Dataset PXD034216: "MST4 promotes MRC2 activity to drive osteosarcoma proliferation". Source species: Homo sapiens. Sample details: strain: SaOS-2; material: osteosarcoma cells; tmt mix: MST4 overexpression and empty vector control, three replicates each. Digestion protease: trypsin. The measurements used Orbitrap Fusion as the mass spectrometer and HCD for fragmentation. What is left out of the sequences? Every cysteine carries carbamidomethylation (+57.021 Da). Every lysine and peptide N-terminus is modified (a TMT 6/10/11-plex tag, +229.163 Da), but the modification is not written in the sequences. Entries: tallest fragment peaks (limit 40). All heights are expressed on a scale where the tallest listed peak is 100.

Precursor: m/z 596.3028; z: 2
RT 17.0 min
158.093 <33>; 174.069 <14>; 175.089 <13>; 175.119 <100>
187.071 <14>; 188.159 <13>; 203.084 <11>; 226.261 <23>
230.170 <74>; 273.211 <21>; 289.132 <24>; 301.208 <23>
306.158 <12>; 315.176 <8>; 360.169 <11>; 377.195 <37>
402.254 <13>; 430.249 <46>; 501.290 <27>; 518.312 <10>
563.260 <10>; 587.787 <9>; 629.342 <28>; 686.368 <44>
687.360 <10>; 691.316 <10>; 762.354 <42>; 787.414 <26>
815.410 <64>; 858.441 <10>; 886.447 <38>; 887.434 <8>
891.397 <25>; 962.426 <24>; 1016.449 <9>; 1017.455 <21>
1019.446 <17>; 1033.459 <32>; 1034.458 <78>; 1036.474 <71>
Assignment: AEAQGEAMR
Match probability: 99%
Calculated mass: 1190.5917 Da
Precursor error: -0.5 ppm
Matched intensity: 68%
Backbone bonds with an ion: 8 of 8
Measured neutral mass: 1190.591 Da
Order not fixed by the main ion series: none
Ion assignments:
175.119 y1
306.158 y2
377.195 y3
563.260 y5
691.316 y6
762.354 y7
891.397 y8
301.208 b1
430.249 b2
501.290 b3
629.342 b4
686.368 b5
815.410 b6
886.447 b7
158.093 y1-NH3
289.132 y2-NH3
360.169 y3-NH3
273.211 a1
402.254 a2
787.414 a6
587.787 precursor-NH3(2+)
175.089 int. AM-CO
187.071 int. GE
203.084 int. AM
230.170 whole tag